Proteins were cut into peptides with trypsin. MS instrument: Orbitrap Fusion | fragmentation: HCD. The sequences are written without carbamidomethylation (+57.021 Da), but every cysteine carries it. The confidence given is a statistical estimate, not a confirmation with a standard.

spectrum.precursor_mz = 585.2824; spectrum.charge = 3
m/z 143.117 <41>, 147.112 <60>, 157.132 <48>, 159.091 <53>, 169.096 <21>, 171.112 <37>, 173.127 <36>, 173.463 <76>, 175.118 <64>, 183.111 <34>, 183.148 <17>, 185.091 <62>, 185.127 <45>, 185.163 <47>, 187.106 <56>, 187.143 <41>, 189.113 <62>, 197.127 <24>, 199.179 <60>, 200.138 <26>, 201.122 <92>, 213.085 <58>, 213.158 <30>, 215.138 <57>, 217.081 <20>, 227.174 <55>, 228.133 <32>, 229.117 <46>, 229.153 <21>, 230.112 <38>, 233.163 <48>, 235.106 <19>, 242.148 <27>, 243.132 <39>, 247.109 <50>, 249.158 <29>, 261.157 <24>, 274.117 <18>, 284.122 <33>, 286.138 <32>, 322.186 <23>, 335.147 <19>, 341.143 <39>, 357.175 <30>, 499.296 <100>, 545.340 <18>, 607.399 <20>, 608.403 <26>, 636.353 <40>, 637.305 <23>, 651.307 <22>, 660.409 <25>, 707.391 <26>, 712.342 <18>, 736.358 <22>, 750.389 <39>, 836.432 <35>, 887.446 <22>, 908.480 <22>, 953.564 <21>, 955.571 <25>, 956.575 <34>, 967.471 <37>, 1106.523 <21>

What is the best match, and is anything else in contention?
DPAGLDAFMEAHPNLR
Estimated probability: 0.99

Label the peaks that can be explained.
y1+ at 175.12; a2+ at 185.09; b2+ at 213.09; int(AGL) at 242.15; b3+ at 284.12; int(GLD) at 286.14; b4+ at 341.14; int(AGLD) at 357.18; y4+ at 499.30; y5+ at 636.35; y6+ at 707.39; y7+ at 836.43; y8+ at 967.47